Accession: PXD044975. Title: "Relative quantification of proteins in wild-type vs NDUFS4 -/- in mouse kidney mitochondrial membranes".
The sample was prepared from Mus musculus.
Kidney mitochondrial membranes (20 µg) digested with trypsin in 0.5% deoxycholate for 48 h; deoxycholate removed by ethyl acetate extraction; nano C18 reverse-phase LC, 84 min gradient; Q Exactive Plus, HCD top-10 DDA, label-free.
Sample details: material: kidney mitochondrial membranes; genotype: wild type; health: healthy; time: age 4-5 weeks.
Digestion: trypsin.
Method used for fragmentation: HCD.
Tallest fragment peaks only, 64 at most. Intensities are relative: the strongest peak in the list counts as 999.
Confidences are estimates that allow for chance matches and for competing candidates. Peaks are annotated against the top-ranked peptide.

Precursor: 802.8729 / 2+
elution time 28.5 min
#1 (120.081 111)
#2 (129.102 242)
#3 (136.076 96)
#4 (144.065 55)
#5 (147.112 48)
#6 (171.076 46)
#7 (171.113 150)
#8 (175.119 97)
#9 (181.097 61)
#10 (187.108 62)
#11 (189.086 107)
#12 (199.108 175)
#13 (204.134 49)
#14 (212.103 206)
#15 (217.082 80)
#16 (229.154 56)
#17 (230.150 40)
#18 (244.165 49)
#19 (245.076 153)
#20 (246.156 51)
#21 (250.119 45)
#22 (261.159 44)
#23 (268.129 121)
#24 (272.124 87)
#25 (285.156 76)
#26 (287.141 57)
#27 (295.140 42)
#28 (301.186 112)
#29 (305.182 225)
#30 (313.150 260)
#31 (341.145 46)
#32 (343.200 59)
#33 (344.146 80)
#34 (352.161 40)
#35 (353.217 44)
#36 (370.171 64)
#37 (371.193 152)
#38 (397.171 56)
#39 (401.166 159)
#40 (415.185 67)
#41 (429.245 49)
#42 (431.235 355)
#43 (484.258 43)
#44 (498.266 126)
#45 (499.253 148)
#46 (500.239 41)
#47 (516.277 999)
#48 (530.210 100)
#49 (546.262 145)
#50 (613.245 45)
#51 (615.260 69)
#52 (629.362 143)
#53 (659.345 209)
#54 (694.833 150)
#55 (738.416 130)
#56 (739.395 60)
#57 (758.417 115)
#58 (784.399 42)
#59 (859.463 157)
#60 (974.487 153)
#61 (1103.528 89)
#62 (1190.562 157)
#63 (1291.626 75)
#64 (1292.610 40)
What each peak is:
m/z 175.119: y1 +R
m/z 246.156: y2 +A
m/z 431.235: y4 +GQ
m/z 546.262: y5 +D
m/z 659.345: y6 +L
m/z 758.417: y7 +V
m/z 859.463: y8 +T
m/z 974.487: y9 +D
m/z 1103.528: y10 +E
m/z 1190.562: y11 +S
m/z 1291.626: y12 +T
m/z 694.833: y13++ +P
m/z 217.082: b2 +DT
m/z 415.185: b4 +PT
m/z 371.193: y7-NH3++
m/z 397.171: b4-H2O
m/z 613.245: b6-H2O
m/z 189.086: a2
m/z 530.210: internal PTSED
Candidates, best first: {"DTPTSEDTVLDGQAR": 0.99}
Modifications: none | Chemical formula: C64H105N19O29 | Theoretical neutral mass: 1603.7326 Da | Cleavages seen: 12 of 14 | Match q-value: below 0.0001 | Source protein: Barttin (Bsnd, Q8VIM4) | Residues: 235-249 | Species: Mus musculus | Cleavage: one end was not made by the enzyme | Stretches of unproven order: D1-T2, G12-Q13